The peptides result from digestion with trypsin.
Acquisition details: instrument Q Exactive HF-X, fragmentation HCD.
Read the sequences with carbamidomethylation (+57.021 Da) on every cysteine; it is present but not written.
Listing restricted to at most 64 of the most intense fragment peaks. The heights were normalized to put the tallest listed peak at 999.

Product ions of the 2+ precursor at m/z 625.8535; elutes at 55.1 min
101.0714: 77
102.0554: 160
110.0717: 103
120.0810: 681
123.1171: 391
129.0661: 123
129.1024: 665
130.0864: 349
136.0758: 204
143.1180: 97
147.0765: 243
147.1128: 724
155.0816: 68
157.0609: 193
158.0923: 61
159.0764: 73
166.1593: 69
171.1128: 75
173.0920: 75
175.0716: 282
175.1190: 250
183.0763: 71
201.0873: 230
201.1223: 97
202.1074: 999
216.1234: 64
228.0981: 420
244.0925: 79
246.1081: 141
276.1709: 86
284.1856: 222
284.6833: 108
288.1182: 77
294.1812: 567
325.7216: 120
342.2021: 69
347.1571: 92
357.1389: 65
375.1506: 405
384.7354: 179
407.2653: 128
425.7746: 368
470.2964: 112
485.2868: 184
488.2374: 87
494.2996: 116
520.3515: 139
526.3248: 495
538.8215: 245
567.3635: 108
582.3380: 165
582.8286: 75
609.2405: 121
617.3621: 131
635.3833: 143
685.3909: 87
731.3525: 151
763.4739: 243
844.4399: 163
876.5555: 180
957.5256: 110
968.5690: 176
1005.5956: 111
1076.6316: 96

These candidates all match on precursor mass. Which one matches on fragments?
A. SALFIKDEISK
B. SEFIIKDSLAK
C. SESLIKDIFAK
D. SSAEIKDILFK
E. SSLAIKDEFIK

The answer is D. Totals of matched b and y ions: 3 for A, 2 for B, 2 for C, 17 for D and 7 for E.

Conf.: near certain
Marked peaks:
E immonium	102.06
F immonium	120.08
y1-H2O	129.10
y1-NH3	130.09
a2	147.08
y1	147.11
b2-H2O	157.06
internal-SA	159.08
internal-AE-CO	173.09
b2	175.07
internal-AE-H2O	183.08
internal-AE	201.09
b3-H2O	228.10
b3	246.11
y2-H2O	276.17
internal-SAE	288.12
y2	294.18
internal-DIL	342.20
a4	347.16
b4-H2O	357.14
b4	375.15
y3	407.27
internal-IKDI	470.30
b5	488.24
y8-H2O++	494.30
y4	520.35
y9++	538.82
y10++	582.34
y5-H2O	617.36
b7	731.35
y6	763.47
b8	844.44
y7	876.56
b9	957.53
y8	1005.60
y9	1076.63